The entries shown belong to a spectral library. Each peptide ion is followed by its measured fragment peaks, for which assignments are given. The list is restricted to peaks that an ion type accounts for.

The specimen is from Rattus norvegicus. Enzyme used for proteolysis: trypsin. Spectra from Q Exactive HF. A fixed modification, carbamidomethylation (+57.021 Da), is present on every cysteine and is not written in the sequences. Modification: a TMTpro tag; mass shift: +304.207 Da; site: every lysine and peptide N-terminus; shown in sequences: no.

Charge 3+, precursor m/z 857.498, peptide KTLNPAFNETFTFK
120.08, 173 "imm. F"
169.10, 37 "internal PA"
221.13, 31 "internal TF-CO"
249.12, 24 "internal TF"
305.21, 84 "intact tag"
451.32, 324 "y1"
559.25, 28 "internal PAFNE"
598.39, 311 "y2"
699.44, 384 "y3"
737.52, 131 "b1"
838.56, 133 "b2"
846.50, 283 "y4"
923.65, 85 "a3"
947.55, 253 "y5"
951.65, 193 "b3"
1037.70, 145 "a4"
1058.59, 34 "y6-H2O"
1065.69, 999 "b4"
1076.59, 89 "y6"
1162.74, 176 "b5"
1190.64, 166 "y7"
1205.79, 227 "a6"
1216.76, 56 "b6-NH3"
1233.78, 631 "b6"
1337.70, 106 "y8"
1352.85, 135 "a7"
1380.85, 260 "b7"
1408.75, 27 "y9"
1466.90, 24 "a8"
1487.78, 43 "y10-H2O"
1494.89, 256 "b8"
1505.80, 143 "y10"
1595.94, 50 "a9"
1606.91, 28 "b9-NH3"
1619.84, 27 "y11"
1623.93, 275 "b9"
1697.00, 24 "a10"
1706.97, 149 "b10-H2O"
1724.98, 127 "b10"
1854.03, 31 "b11-H2O"
1955.09, 51 "b12-H2O"
Estimated confidence: 0.99

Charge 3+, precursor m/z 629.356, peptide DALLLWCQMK
159.09, 582 "imm. W"
272.18, 18 "internal LW-CO"
289.10, 70 "internal CQ"
300.17, 27 "internal LW"
305.21, 66 "intact tag"
319.12, 22 "internal WC-CO"
347.12, 37 "internal WC"
420.24, 81 "b1"
451.32, 534 "y1"
463.28, 17 "a2"
475.17, 15 "internal WCQ"
491.28, 169 "b2"
564.35, 15 "y2-H2O"
576.37, 62 "a3"
582.36, 355 "y2"
604.36, 590 "b3"
689.45, 81 "a4"
692.41, 40 "y3-H2O"
693.39, 133 "y3-NH3"
710.42, 185 "y3"
717.45, 999 "b4"
802.54, 51 "a5"
830.53, 720 "b5"
853.42, 32 "y4-NH3"
870.45, 180 "y4"
988.62, 24 "a6"
1016.61, 31 "b6"
1039.50, 13 "y5-NH3"
1056.53, 50 "y5"
Estimated confidence: 0.99

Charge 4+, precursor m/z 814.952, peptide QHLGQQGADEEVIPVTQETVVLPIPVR
110.07, 16 "imm. H"
169.13, 78 "internal PV-CO"
175.12, 34 "y1"
183.15, 14 "internal IP-CO"
197.13, 61 "internal PV"
201.12, 15 "internal VT"
211.14, 14 "internal IP"
230.11, 49 "internal TQ"
258.11, 15 "internal QE"
280.17, 40 "internal PVT-H2O"
298.18, 50 "internal PVT"
341.15, 22 "internal TQE-H2O"
354.21, 51 "y3-NH3"
359.16, 28 "internal TQE"
371.24, 63 "y3"
426.23, 32 "b5-NH3 2+"
433.27, 20 "b1"
555.28, 45 "internal PVTQE"
564.35, 11 "y5-NH3"
570.33, 51 "b2"
581.38, 316 "y5"
656.33, 20 "internal PVTQET"
676.33, 11 "b10-NH3 2+"
683.42, 37 "b3"
694.46, 165 "y6"
740.44, 15 "b4"
793.53, 269 "y7"
840.50, 10 "a5"
868.49, 55 "b5"
892.60, 92 "y8"
968.56, 13 "a6"
993.64, 129 "y9"
996.55, 73 "b6"
1053.57, 59 "b7"
1096.62, 13 "a8"
1104.68, 11 "y10-H2O"
1122.69, 73 "y10"
1124.61, 85 "b8"
1222.61, 18 "b9-NH3"
1232.73, 14 "y11-H2O"
1239.64, 197 "b9"
1250.75, 36 "y11"
1340.69, 29 "a10"
1351.79, 46 "y12"
1368.68, 241 "b10"
1469.73, 89 "a11"
1479.70, 74 "b11-H2O"
1497.72, 999 "b11"
1529.90, 19 "y14-H2O"
1547.91, 59 "y14"
1568.80, 83 "a12"
1578.78, 58 "b12-H2O"
1596.79, 811 "b12"
1681.88, 27 "a13"
1691.86, 31 "b13-H2O"
1709.88, 384 "b13"
1806.93, 16 "b14"
1906.00, 26 "b15"
2264.15, 18 "b18"
Estimated confidence: 0.99